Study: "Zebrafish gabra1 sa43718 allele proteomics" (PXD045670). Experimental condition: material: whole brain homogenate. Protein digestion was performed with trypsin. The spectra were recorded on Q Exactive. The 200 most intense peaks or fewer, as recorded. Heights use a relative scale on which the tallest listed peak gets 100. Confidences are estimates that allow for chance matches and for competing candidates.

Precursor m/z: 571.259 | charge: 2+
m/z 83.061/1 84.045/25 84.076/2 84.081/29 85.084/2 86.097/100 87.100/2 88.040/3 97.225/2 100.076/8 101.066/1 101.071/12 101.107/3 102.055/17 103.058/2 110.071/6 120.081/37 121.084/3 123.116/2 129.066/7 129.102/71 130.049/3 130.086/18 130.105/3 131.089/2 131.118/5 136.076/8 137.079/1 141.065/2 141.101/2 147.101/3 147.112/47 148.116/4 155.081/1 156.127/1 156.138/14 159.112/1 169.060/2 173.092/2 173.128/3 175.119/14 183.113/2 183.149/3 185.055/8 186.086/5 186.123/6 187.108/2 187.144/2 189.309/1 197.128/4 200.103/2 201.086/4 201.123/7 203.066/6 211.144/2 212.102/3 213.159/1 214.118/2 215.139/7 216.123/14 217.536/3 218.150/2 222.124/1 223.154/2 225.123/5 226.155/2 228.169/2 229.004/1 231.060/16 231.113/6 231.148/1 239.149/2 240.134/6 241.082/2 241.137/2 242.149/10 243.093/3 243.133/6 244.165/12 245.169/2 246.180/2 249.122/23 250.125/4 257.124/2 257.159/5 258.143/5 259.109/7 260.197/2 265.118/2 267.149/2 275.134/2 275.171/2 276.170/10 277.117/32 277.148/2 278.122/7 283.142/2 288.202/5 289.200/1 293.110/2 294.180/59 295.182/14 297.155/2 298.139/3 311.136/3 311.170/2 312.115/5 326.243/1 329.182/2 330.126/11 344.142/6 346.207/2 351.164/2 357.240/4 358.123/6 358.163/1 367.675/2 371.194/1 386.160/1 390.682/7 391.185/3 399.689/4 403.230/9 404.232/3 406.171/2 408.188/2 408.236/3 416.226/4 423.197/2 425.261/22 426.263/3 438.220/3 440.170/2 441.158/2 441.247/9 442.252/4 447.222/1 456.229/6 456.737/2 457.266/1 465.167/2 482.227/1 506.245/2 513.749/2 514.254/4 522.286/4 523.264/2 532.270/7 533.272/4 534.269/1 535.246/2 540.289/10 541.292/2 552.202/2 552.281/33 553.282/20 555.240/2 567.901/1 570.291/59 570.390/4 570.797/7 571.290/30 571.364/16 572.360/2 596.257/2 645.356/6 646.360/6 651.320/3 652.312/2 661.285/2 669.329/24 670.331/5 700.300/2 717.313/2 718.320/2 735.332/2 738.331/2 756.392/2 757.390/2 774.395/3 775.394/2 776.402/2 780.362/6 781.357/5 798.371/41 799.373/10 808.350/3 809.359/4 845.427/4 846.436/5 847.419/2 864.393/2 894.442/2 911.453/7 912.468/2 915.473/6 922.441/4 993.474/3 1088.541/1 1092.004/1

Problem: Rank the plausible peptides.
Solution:
- DDIEEDHLR - very high, 99%

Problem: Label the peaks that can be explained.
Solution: 84.045 -> E-H2O immonium, 86.097 -> L/I immonium, 87.100 -> L/I immonium isotope, 88.040 -> a1, 102.055 -> E immonium, 103.058 -> E immonium isotope, 110.071 -> H immonium, 175.119 -> y1, 203.066 -> a2, 231.060 -> b2, 288.202 -> y2, 344.142 -> b3, 358.163 -> int. DIE, 390.682 -> y6-H2O 2+, 391.185 -> y6-H2O 2+ isotope, 399.689 -> y6 2+, 408.236 -> y3-NH3, 425.261 -> y3, 426.263 -> y3 isotope, 447.222 -> y7-H2O 2+, 456.229 -> y7 2+, 513.749 -> y8 2+, 523.264 -> y4-NH3, 540.289 -> y4, 541.292 -> y4 isotope, 651.320 -> y5-H2O, 669.329 -> y5, 670.331 -> y5 isotope, 780.362 -> y6-H2O, 798.371 -> y6, 799.373 -> y6 isotope, 911.453 -> y7
Probable second peptide in the scan: QKYEEGQAELEGAQK, 3+, precursor 569.94. Ions: 147.112 -> y1, 257.159 -> b2, 275.171 -> y2, 346.207 -> y3, 403.230 -> y4, 532.270 -> y5, 645.356 -> y6, 735.332 -> b6, 774.395 -> y7